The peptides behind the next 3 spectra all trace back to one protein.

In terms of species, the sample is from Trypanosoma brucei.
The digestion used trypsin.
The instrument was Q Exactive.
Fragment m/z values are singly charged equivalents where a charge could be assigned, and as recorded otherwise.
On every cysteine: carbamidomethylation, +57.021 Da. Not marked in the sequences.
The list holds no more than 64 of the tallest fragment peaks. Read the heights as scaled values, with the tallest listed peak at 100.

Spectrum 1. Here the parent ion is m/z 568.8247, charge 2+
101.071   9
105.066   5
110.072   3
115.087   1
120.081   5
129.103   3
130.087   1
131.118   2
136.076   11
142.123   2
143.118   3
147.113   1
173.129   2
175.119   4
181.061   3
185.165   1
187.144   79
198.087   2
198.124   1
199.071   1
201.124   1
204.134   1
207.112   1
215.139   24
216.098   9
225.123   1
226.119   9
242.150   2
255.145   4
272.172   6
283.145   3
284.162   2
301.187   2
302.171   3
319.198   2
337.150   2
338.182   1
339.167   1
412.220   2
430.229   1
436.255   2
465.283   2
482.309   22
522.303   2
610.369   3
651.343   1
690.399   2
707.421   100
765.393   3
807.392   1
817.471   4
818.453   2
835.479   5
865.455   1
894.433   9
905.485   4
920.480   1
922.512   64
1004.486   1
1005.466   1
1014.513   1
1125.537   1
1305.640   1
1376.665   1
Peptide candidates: {"TISQPQPLPR": "99%"}
Peak labels:
m/z 707.421: y6
m/z 187.144: a2
m/z 922.512: y8
m/z 215.139: b2
m/z 482.309: y4
m/z 226.119: int(QP)
m/z 216.098: int(SQ)
m/z 101.071: immonium Q
m/z 272.172: y2
m/z 835.479: y7
m/z 905.485: y8-NH3
m/z 175.119: y1
m/z 255.145: y2-NH3
m/z 302.171: b3
m/z 610.369: y5
m/z 818.453: y7-NH3
m/z 436.255: int(PQPL)
m/z 412.220: b4-H2O
m/z 284.162: b3-H2O
m/z 465.283: y4-NH3
m/z 690.399: y6-NH3
m/z 198.087: int(SQ-H2O)
m/z 173.129: int(IS-CO)
m/z 430.229: b4
m/z 198.124: int(QP-CO)
m/z 201.124: int(IS)

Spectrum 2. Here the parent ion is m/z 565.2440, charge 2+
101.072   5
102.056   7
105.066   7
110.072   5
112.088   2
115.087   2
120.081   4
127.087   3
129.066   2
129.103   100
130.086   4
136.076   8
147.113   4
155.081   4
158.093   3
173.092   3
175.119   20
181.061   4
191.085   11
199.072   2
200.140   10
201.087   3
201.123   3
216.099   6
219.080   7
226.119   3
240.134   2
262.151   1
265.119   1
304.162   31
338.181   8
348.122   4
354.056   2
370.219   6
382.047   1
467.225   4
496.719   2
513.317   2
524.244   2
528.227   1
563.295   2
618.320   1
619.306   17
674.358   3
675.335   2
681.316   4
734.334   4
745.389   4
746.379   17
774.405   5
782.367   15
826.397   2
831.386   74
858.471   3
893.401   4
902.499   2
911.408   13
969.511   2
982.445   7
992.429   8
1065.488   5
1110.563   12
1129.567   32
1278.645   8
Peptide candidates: {"M[+15.9949]AETDVEYR": "99%"}
Peak labels:
m/z 175.119: y1
m/z 782.367: y6
m/z 911.408: y7
m/z 191.085: a2
m/z 136.076: immonium Y
m/z 338.181: y2
m/z 219.080: b2
m/z 102.056: immonium E
m/z 982.445: y8
m/z 681.316: y5
m/z 348.122: b3
m/z 893.401: y7-H2O
m/z 155.081: b2-CH4SO
m/z 467.225: y3
m/z 158.093: y1-NH3
m/z 112.088: immonium R-NH3

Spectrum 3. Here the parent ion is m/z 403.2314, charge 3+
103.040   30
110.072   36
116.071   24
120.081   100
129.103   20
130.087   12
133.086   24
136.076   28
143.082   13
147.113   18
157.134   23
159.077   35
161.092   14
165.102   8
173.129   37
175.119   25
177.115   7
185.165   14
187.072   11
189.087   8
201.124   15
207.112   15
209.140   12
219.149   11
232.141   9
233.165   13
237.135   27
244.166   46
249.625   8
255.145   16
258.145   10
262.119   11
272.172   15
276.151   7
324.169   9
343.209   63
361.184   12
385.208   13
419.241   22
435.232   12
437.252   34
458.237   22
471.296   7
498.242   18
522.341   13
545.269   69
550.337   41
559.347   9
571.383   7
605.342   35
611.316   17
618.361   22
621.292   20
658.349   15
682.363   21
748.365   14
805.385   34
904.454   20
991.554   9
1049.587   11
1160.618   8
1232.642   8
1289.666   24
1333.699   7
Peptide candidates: {"HVSLLLSDAPR": "99%"}
Peak labels:
m/z 545.269: y5
m/z 343.209: y3
m/z 550.337: b5
m/z 110.072: immonium H
m/z 437.252: b4
m/z 237.135: b2
m/z 175.119: y1
m/z 458.237: y4
m/z 419.241: b4-H2O
m/z 255.145: y2-NH3
m/z 272.172: y2
m/z 658.349: y6
m/z 522.341: a5
m/z 209.140: a2
m/z 324.169: b3

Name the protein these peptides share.
Paraflagellar rod component (Tb08.30K1.530, Q57TU7).

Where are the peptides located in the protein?
HVSLLLSDAPR (37-47), MAETDVEYR (250-258), TISQPQPLPR (379-388).

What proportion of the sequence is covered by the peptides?
30 of the 607 residues, or 5%.